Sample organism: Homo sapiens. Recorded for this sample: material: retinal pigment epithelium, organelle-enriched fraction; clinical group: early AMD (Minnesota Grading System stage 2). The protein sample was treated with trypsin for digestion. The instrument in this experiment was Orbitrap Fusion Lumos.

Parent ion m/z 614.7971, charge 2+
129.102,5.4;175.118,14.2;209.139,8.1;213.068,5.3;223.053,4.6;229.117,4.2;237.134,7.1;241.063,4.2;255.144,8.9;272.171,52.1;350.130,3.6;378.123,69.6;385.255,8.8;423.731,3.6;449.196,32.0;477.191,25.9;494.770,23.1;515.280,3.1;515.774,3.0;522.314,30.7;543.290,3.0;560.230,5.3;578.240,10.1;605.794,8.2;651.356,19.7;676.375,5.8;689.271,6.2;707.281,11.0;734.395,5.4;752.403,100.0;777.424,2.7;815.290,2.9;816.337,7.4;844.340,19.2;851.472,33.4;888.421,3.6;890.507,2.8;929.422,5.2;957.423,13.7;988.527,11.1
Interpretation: C[Pyro-carbamidomethyl]PHVTEHIPR
Chance of being right: 90%
Alternatives: nothing close
Calculated mass: 1227.5819 Da; Matched intensity: 93%; Backbone bonds with an ion: 9 of 9; Protein match: Lanosterol synthase (LSS, P48449); Residues: 471-480; Taxon: Homo sapiens
Assigned peaks: 175.118: y1, 209.139: internal HV-CO, 213.068: a2, 223.053: b2-H2O, 237.134: internal HV, 241.063: b2, 255.144: y2-NH3, 272.171: y2, 350.130: a3, 378.123: b3, 385.255: y3, 449.196: a4, 477.191: b4, 494.770: y8^2, 522.314: y4, 543.290: y9^2, 560.230: b5-H2O, 578.240: b5, 605.794: parent-H2O^2, 651.356: y5, 689.271: b6-H2O, 707.281: b6, 734.395: y6-H2O, 752.403: y6, 844.340: b7, 851.472: y7, 929.422: a8, 957.423: b8, 988.527: y8